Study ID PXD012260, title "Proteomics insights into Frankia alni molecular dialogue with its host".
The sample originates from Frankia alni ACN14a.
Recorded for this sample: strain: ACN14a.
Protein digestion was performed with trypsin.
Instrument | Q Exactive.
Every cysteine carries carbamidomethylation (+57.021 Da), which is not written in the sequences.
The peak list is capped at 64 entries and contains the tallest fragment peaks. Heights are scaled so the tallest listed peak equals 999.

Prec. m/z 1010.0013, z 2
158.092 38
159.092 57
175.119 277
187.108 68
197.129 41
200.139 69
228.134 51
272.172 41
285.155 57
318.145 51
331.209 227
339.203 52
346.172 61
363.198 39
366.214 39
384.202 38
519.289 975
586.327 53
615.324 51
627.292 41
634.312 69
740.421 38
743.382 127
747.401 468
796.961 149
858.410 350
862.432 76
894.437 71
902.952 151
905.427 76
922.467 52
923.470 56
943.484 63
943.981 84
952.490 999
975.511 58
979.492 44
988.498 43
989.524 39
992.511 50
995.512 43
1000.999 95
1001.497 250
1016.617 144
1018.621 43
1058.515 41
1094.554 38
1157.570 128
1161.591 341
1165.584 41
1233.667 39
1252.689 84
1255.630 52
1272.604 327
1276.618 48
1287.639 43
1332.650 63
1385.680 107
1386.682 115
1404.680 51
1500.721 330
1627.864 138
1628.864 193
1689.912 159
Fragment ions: 158.092 y1-NH3+ | 159.092 imm(W) | 175.119 y1+ | 187.108 a2+ | 197.129 int(VP) | 346.172 y3-NH3+ | 363.198 y3+ | 519.289 y5+ | 615.324 b5+ | 634.312 y6+ | 743.382 b6+ | 747.401 y7+ | 858.410 b7+ | 862.432 y8+ | 894.437 y15-NH3++ | 902.952 y15++ | 943.484 y16-H2O++ | 943.981 y16-NH3++ | 952.490 y16++ | 975.511 y9+ | 1000.999 precursor-H2O++ | 1001.497 precursor-NH3++ | 1157.570 b9+ | 1161.591 y10+ | 1272.604 b10+ | 1276.618 y11+ | 1385.680 b11+ | 1386.682 y12-H2O+ | 1404.680 y12+ | 1500.721 b12+
Candidate: DVPFRQDWIDIDGVSTR
ID confidence: confident, 99%
Mods: none; Formula: C89H135N25O29; Calculated monoisotopic mass: 2017.9858 Da; Mass error: +1.1 ppm; Share of listed intensity explained: 71%; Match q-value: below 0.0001; Protein: Hydrolase (FRAAL3408, Q0RKA6); Protein's organism: Frankia alni; Measured neutral mass: 2017.988 Da; Residues whose order the peaks leave open: P3-R5, G13-V14, S15-T16